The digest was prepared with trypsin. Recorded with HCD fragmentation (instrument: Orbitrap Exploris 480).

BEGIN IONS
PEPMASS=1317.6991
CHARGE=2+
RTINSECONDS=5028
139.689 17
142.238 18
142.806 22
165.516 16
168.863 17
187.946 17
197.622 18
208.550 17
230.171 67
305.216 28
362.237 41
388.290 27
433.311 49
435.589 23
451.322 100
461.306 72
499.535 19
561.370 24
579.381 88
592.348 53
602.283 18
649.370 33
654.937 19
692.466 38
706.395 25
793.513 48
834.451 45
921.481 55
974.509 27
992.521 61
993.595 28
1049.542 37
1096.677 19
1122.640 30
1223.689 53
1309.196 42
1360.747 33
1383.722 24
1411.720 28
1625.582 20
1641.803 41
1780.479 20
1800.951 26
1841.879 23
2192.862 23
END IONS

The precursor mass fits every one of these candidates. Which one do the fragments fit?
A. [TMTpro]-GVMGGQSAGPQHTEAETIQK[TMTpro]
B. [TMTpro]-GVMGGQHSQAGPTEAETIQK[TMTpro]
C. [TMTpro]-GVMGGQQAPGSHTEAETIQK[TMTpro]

Answer: A

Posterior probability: 0.99
Peak annotations: 305.216 = tag ion, 362.237 = b1, 433.311 = a2, 451.322 = y1, 461.306 = b2, 561.370 = y2-H2O, 579.381 = y2, 592.348 = b3, 649.370 = b4, 692.466 = y3, 706.395 = b5, 793.513 = y4, 834.451 = b6, 921.481 = b7, 974.509 = b8-H2O, 992.521 = b8, 993.595 = y6, 1049.542 = b9, 1122.640 = y7, 1223.689 = y8, 1309.196 = precursor-NH3²⁺, 1360.747 = y9, 1383.722 = a12, 1411.720 = b12, 1641.803 = b14, 1800.951 = y14, 1841.879 = b16